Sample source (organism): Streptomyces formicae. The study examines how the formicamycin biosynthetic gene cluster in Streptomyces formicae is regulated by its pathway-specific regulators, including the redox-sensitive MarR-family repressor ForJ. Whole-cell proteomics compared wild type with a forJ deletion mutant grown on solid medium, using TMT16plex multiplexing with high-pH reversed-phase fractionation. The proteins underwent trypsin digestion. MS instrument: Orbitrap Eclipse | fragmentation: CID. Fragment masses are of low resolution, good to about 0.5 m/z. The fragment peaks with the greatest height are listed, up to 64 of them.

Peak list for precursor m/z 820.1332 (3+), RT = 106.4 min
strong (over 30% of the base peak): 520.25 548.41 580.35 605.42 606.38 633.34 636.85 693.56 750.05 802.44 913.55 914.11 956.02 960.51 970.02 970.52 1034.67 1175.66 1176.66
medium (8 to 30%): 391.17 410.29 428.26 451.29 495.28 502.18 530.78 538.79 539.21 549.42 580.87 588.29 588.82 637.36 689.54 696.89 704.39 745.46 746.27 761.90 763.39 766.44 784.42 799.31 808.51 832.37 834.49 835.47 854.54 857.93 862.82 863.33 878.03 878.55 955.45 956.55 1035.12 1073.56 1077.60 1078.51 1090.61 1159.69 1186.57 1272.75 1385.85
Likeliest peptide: (tmtpro)-SVIDQAAAVIILQQALESER
Confidence: good
PTMs: a TMTpro tag on the N-terminus | Formula: C101[13C]7H185N27[15N]2O35 | Theoretical neutral mass: 2457.3763 Da | Precursor mass error: +0.6 ppm | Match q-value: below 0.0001 | From protein: Putative pre-16S rRNA nuclease (KY5_1282c, A0A291Q3G0) | Organism: Streptomyces formicae | Precursor neutral mass: 2457.378 Da | Order not shown by the fragments: S1-V9, S18-R20
Assigned peaks:
| m/z | ion |
|---|---|
| 913.55 | b15^2 |
| 693.56 | b11^2 |
| 970.02 | b16^2 |
| 520.25 | y4 |
| 750.05 | b12^2 |
| 636.85 | b10^2 |
| 633.34 | y5 |
| 960.51 | y8 |
| 391.17 | y3 |
| 1159.69 | b9 |
| 704.39 | y6 |
| 1272.75 | b10 |
| 832.37 | y7 |
| 1385.85 | b11 |
| 1186.57 | y10 |
| 878.03 | b14^2 |
| 1073.56 | y9 |